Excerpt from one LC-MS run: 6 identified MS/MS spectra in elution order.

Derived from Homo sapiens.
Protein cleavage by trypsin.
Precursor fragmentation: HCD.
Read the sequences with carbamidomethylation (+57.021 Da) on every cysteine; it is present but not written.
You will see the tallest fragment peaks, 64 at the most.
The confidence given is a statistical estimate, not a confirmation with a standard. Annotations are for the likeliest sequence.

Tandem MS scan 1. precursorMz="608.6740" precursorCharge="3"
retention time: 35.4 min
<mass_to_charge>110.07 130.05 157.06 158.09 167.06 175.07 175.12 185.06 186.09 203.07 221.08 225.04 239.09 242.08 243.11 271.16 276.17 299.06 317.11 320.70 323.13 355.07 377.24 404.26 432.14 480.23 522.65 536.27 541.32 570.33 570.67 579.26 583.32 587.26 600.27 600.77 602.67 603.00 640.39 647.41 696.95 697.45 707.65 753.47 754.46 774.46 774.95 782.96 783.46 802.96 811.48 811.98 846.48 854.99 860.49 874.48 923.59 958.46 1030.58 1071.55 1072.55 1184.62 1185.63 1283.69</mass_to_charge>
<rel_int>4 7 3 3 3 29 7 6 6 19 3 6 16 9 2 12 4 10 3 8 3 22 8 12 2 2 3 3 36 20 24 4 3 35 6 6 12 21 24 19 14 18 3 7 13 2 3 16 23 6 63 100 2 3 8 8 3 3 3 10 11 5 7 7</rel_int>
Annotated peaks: 175.12 (y1), 276.17 (y2), 404.26 (y3), 541.32 (y4), 271.16 (y4 2+), 640.39 (y5), 320.70 (y5 2+), 753.47 (y6), 377.24 (y6 2+), 923.59 (y8), 647.41 (y11 2+), 696.95 (y12 2+), 754.46 (y13 2+), 782.96 (y14 2+), 811.48 (y15 2+), 854.99 (y16 2+), 570.33 (y16 3+), 203.07 (b2), 317.11 (b4), 432.14 (b5), 958.46 (b10), 1071.55 (b11), 536.27 (b11 2+), 1184.62 (b12), 1283.69 (b13), 158.09 (y1-NH3), 774.46 (y14-NH3 2+), 802.96 (y15-NH3 2+), 846.48 (y16-NH3 2+), 185.06 (b2-H2O), 242.08 (b3-H2O), 175.07 (a2), 602.67 (precursor-H2O 3+), 603.00 (precursor-NH3 3+), 110.07 (H immonium), 570.67 (y16 3+ iso1), 783.46 (y14 2+ iso1), 811.98 (y15 2+ iso1), 1072.55 (b11 iso1), 1185.63 (b12 iso1)
Interpretation: DSGGDVTRIGLIVHKTR 99%
PTMs: none
Calculated monoisotopic mass: 1823.0013 Da
Bonds covered: 14 of 16
Stretches of unproven order: T7-I9

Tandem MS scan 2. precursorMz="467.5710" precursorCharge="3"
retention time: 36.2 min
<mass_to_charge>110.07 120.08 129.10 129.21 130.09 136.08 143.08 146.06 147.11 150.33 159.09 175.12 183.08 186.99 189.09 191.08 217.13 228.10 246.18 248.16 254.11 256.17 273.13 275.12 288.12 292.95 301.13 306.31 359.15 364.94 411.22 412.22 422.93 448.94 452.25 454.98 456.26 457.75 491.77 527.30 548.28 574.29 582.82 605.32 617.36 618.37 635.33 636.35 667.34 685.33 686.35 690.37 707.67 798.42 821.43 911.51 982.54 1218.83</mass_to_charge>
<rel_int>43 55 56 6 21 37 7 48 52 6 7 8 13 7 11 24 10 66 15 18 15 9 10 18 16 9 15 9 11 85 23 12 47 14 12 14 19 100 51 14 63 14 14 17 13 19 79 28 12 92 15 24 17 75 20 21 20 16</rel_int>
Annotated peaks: 147.11 (y1), 248.16 (y2), 411.22 (y3), 548.28 (y4), 685.33 (y5), 798.42 (y6), 911.51 (y7), 456.26 (y7 2+), 982.54 (y8), 491.77 (y8 2+), 527.30 (y9 2+), 129.10 (y1-H2O), 130.09 (y1-NH3), 667.34 (y5-H2O), 605.32 (y11-H2O 2+), 146.06 (a1), 256.17 (internal AAL), 110.07 (H immonium), 136.08 (Y immonium)
Interpretation: (+42.01)-MSSAALIHHYTK 99%
PTMs: acetylation on the N-terminus
Calculated monoisotopic mass: 1399.6918 Da
Bonds covered: 9 of 11
Stretches of unproven order: M1-S3

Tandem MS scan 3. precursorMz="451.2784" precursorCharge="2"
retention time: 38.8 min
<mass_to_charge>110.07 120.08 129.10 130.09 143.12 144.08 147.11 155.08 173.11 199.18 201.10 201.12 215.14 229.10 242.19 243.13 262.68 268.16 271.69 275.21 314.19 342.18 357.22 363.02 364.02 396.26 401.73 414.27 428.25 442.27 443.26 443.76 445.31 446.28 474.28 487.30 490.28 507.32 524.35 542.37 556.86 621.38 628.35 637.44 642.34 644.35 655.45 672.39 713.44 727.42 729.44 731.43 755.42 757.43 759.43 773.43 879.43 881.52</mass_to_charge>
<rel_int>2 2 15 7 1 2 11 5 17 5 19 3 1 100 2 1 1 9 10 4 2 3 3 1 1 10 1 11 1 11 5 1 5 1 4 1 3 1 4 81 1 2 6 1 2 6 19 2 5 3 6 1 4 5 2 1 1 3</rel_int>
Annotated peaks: 147.11 (y1), 275.21 (y2), 445.31 (y4), 542.37 (y5), 271.69 (y5 2+), 655.45 (y6), 129.10 (y1-H2O), 130.09 (y1-NH3), 229.10 (b2-H2O), 342.18 (b3-H2O), 442.27 (precursor-H2O 2+), 155.08 (internal PG), 242.19 (internal LK), 268.16 (internal GIP), 396.26 (internal PGLK), 120.08 (F immonium)
Interpretation: (+42.01)-FGIPGLKK 99%
PTMs: acetylation on the N-terminus
Calculated monoisotopic mass: 900.5433 Da
Bonds covered: 5 of 7
Stretches of unproven order: F1-G2, G5-L6

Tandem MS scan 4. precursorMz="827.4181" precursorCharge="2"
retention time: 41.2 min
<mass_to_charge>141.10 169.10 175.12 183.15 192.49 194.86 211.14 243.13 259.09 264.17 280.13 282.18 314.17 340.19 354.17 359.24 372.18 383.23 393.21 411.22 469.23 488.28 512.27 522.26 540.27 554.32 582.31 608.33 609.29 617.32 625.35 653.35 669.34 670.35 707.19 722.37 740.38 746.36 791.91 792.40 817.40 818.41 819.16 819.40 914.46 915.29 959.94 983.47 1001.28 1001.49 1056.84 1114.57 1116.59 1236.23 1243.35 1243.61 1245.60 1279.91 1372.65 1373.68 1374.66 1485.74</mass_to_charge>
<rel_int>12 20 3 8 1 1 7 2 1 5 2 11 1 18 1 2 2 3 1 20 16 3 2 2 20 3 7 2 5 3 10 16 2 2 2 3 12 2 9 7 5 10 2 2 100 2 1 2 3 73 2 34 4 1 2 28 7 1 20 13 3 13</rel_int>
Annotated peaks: 175.12 (y1), 359.24 (y3), 488.28 (y4), 617.32 (y5), 746.36 (y6), 817.40 (y7), 914.46 (y8), 1001.49 (y9), 1114.57 (y10), 1243.61 (y11), 1372.65 (y12), 1485.74 (y13), 791.91 (y14 2+), 169.10 (b2), 282.18 (b3), 411.22 (b4), 540.27 (b5), 653.35 (b6), 740.38 (b7), 264.17 (b3-H2O), 393.21 (b4-H2O), 522.26 (b5-H2O), 722.37 (b7-H2O), 141.10 (a2), 383.23 (a4), 512.27 (a5), 625.35 (a6), 818.41 (precursor-H2O 2+), 183.15 (internal PL-CO), 211.14 (internal PL), 243.13 (internal LQ(+0.98)), 259.09 (internal Q(+0.98)E), 314.17 (internal EAL), 340.19 (internal PLQ(+0.98)), 354.17 (internal LQ(+0.98)E-H2O), 372.18 (internal LQ(+0.98)E), 469.23 (internal PLQ(+0.98)E), 582.31 (internal PLQ(+0.98)EL), 669.34 (internal PLQ(+0.98)ELS)
Interpretation: APLQ(+0.98)ELSPAEEEALR 99%
PTMs: deamidation on Q4
Calculated monoisotopic mass: 1652.8257 Da
Bonds covered: 13 of 14
Stretches of unproven order: A13-L14

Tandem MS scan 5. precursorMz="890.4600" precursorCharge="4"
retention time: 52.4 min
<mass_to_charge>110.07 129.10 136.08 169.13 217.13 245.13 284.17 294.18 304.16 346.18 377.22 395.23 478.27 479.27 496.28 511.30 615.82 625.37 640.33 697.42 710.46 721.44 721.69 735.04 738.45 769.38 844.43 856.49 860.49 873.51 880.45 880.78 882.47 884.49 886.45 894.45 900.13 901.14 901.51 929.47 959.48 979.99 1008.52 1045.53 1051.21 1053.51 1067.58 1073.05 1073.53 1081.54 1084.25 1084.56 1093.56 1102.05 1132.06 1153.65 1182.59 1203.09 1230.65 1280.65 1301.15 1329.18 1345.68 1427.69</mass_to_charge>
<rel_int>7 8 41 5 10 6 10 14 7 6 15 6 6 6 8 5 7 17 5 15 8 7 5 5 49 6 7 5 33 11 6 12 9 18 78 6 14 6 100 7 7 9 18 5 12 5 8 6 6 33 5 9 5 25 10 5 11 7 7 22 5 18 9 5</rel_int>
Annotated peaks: 284.17 (y2), 511.30 (y4), 640.33 (y5), 769.38 (y6), 882.47 (y7), 1067.58 (y9), 1230.65 (y10), 615.82 (y10 2+), 1345.68 (y11), 959.48 (y17 2+), 1081.54 (y19 2+), 1132.06 (y20 2+), 1182.59 (y21 2+), 1280.65 (y23 2+), 1329.18 (y24 2+), 886.45 (y24 3+), 129.10 (y1-H2O), 884.49 (b8-H2O), 294.18 (internal PPV), 346.18 (internal TPF), 395.23 (internal PPVT), 496.28 (internal PPVTT), 110.07 (H immonium), 136.08 (Y immonium)
Interpretation: (+42.01)-KVDIAGIYPPVTTPFTATAEVDYGKLEENLHK 90%
PTMs: acetylation on the N-terminus
Calculated monoisotopic mass: 3557.8294 Da
Bonds covered: 14 of 31
Stretches of unproven order: K1-Y8, P10-V11, P14-F15, T16-V21, G24-K25, N29-L30, H31-K32

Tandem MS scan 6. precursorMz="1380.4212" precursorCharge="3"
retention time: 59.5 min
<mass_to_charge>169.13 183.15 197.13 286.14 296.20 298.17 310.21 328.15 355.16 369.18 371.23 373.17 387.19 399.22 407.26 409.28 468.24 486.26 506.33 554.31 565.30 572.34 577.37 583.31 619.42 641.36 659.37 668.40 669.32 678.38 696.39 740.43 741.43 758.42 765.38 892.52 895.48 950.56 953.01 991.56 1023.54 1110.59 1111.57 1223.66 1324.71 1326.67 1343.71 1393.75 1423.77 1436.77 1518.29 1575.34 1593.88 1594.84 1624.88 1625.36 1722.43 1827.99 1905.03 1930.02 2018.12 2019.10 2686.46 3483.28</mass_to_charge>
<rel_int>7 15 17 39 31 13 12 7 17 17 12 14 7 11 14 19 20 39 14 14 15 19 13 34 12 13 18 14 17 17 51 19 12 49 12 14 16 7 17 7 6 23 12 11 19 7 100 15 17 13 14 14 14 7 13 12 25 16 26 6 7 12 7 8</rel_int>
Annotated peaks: 758.42 (y7), 895.48 (y8), 1023.54 (y9), 1110.59 (y10), 1223.66 (y11), 1324.71 (y12), 1423.77 (y13), 1593.88 (y15), 1905.03 (y18), 953.01 (y18 2+), 2018.12 (y19), 2686.46 (y26), 1343.71 (y26 2+), 1436.77 (y28 2+), 1518.29 (y29 2+), 1722.43 (y33 2+), 286.14 (b3), 399.22 (b4), 486.26 (b5), 583.31 (b6), 696.39 (b7), 892.52 (b9), 991.56 (b10), 468.24 (b5-H2O), 565.30 (b6-H2O), 678.38 (b7-H2O), 371.23 (a4), 668.40 (a7), 169.13 (internal PV-CO), 197.13 (internal PV), 296.20 (internal PVV), 298.17 (internal LSP), 310.21 (internal IPV), 387.19 (internal ADLS), 407.26 (internal PIPV), 409.28 (internal IPVV), 506.33 (internal PIPVV), 572.34 (internal PVVLY), 619.42 (internal PIPVVL), 659.37 (internal PVVLYS)
Interpretation: VADLSPIPVVLYSVPANTGLDLPVDAVVTLSQHPNIVGMK 99%
PTMs: none
Calculated monoisotopic mass: 4138.2388 Da
Bonds covered: 20 of 39
Stretches of unproven order: V1-D3, P8-V9, S13-V14, P15-D21, P23-D25, A26-V27, P34-K40